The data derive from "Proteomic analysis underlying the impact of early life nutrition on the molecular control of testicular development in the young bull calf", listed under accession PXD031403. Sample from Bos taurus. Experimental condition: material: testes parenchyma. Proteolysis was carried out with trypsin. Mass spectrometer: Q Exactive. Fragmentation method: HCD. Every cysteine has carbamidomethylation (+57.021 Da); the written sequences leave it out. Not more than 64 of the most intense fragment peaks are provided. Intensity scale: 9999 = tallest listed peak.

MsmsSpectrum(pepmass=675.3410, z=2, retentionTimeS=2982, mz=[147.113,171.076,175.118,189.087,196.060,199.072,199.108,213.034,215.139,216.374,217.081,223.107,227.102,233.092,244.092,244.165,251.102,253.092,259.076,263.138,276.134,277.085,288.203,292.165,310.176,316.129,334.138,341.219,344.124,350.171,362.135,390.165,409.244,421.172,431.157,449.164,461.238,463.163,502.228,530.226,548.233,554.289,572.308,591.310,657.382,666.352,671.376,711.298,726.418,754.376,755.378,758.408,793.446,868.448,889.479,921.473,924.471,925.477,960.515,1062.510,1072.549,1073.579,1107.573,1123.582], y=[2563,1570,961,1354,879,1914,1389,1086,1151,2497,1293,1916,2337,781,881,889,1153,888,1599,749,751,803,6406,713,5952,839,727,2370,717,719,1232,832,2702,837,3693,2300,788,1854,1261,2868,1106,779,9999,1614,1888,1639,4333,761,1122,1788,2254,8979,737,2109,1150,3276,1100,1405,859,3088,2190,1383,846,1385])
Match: PEYAYGLAGSPPK (confidence 0.90)
Mods: none | Elemental formula: C63H92N14O19 | Matched intensity: 12% | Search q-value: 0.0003 | Species: Bos taurus | Measured neutral mass: 1348.667 Da
Explained peaks:
147.113,y1
199.108,a2
227.102,b2
244.165,y2
341.219,y3
390.165,b3
726.418,y8
889.479,y9
960.515,y10
1123.582,y11